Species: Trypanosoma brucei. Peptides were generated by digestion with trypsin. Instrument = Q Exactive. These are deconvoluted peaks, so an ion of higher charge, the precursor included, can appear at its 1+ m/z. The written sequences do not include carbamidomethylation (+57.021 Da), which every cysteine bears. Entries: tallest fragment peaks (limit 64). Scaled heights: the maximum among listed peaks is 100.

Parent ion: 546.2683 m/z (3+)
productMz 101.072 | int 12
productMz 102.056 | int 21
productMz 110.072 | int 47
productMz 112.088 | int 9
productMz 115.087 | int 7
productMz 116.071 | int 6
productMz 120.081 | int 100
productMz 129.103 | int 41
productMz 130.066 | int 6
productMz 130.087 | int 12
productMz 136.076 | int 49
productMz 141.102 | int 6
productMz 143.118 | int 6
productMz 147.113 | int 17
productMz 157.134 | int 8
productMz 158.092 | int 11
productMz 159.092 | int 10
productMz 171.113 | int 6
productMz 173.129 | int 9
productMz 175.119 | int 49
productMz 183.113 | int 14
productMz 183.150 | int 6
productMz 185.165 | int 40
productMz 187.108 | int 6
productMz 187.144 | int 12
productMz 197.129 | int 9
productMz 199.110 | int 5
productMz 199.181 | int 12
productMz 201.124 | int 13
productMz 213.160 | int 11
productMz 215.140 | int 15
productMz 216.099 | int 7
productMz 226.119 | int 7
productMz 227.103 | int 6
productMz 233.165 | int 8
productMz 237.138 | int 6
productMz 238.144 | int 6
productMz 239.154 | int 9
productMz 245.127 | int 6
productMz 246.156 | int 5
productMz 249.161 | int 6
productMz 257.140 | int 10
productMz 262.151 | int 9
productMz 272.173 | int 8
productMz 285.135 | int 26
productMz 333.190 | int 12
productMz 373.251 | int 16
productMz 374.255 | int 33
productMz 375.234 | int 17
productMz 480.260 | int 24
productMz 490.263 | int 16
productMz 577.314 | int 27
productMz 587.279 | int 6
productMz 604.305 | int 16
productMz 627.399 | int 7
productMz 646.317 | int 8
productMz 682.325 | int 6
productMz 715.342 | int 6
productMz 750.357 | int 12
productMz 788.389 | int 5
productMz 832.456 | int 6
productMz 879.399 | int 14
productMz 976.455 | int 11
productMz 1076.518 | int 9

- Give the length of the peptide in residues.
  A total of 13 residues.

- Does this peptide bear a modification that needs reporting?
  Yes. Present: oxidation on M7.

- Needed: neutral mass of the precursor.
  From (m/z − 1.00728) × 3 we get 1635.783 Da.

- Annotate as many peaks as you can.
  Q immonium: 101.072
H immonium: 110.072
R-17 immonium: 112.088
F immonium: 120.081
y1-17: 158.092
y1: 175.119
a2: 185.165
b2: 213.160
y2-17: 245.127
y2: 262.151
y3: 375.234
y4: 490.263
y5-17: 587.279
y5: 604.305
y6-17: 715.342
y7: 879.399
y9-64: 1076.518

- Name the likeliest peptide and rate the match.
    LVFHFNM[Oxidation]QNDLSR: very strong, 99%

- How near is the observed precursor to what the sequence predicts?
  theoretical_mz=546.2682; error=+0.2 ppm.

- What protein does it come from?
  Syntaxin binding protein 1, putative (Tb09.160.0780, Q38FW1), residues 151 to 163.

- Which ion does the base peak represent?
  Ion: F immonium. m/z: 120.081. Corresponds to the immonium ion of phenylalanine.